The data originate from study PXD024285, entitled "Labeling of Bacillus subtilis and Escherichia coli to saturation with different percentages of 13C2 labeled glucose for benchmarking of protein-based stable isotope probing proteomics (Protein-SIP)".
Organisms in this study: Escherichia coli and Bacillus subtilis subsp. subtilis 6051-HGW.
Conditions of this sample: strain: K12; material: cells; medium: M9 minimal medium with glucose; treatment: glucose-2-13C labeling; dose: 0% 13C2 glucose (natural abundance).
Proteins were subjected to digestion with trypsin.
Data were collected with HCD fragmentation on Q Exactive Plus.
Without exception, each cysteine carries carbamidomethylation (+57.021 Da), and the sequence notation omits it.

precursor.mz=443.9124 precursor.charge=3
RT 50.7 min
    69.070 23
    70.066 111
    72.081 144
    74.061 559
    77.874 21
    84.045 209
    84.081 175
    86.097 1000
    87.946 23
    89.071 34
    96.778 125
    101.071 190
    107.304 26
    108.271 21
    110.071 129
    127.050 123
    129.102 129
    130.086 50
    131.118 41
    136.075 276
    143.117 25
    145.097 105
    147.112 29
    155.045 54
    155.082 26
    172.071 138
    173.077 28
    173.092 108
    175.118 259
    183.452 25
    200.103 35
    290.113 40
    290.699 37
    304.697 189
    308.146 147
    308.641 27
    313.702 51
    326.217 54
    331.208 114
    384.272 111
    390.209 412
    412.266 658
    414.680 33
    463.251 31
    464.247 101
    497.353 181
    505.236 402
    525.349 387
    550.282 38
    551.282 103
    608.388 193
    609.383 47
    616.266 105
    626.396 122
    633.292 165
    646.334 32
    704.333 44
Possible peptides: {"RLAAITAQDSQR": "almost certain"}
Modifications: none
Chemical formula: C54H96N20O19
Theoretical neutral mass: 1328.7161 Da
Bond coverage: 7 of 11
Protein match: 5-methyltetrahydropteroyltriglutamate--homocysteine methyltransferase (metE, Q8X8L5)
Position in protein: 395-406
Neutral mass: 1328.715 Da
Order taken from the database: R1-A4, S10-Q11
Interpreted peaks: y1+ 175.118, y3+ 390.209, y4+ 505.236, y5+ 633.292, y6+ 704.333, b4+ 412.266, b5+ 525.349, b6+ 626.396, b6++ 313.702, y5-NH3+ 616.266, y5-H2O++ 308.146, b6-H2O+ 608.388, b6-H2O++ 304.697, a4+ 384.272, a5+ 497.353, internal-TA-CO 145.097, internal-TA-H2O 155.082, internal-TA 173.092, internal-AQ 200.103, imm T 74.061, imm Q-NH3 84.045, imm L/I 86.097, imm Q 101.071